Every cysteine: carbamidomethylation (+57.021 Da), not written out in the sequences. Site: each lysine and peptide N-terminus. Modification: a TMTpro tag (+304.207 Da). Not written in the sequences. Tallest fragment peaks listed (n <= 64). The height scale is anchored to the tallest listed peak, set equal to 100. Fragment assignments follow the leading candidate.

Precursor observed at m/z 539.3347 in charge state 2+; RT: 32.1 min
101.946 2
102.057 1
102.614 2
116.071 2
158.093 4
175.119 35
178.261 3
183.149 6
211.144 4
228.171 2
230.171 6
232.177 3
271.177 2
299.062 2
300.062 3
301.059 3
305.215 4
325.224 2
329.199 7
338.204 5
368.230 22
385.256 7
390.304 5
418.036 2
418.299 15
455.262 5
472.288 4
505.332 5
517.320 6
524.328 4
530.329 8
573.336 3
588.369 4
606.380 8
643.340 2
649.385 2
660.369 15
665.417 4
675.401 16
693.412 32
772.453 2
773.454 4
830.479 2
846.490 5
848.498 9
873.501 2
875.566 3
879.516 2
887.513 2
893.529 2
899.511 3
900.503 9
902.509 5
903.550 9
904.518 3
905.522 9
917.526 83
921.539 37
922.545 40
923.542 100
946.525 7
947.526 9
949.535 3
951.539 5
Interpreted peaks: 175.119 [y(1) +R]; 385.256 [y(3) +PI]; 472.288 [y(4) +S]; 573.336 [y(5) +T]; 660.369 [y(6) +S]; 418.299 [b(1) +I]; 505.332 [b(2) +S]; 606.380 [b(3) +T]; 693.412 [b(4) +S]; 903.550 [b(6) +PI]; 158.093 [y(1)-NH3]; 271.177 [y(2)-NH3]; 368.230 [y(3)-NH3]; 455.262 [y(4)-NH3]; 643.340 [y(6)-NH3]; 588.369 [b(3)-H2O]; 675.401 [b(4)-H2O]; 772.453 [b(5)-H2O]; 390.304 [a(1)]; 665.417 [a(4)]; 530.329 [precursor-H2O++]; 305.215 [tag ion]
Assignment: ISTSPIR [very high, 99%]
Molecular formula: C41[13C]7H85N11[15N]2O14
Calculated mass: 1076.6514 Da
Precursor error: +3.2 ppm
Matched intensity: 34%
Cleavages seen: 5 of 6
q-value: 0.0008
Organism: Mus musculus
Precursor neutral mass: 1076.655 Da
Stretches of unproven order: P5-I6

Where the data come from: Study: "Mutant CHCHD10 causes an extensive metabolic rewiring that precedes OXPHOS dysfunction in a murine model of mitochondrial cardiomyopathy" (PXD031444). The biological source of the sample is Mus musculus. Sample details: material: heart. Proteins were subjected to digestion with trypsin. Fragmentation was carried out by HCD, with Orbitrap Fusion Lumos as the instrument.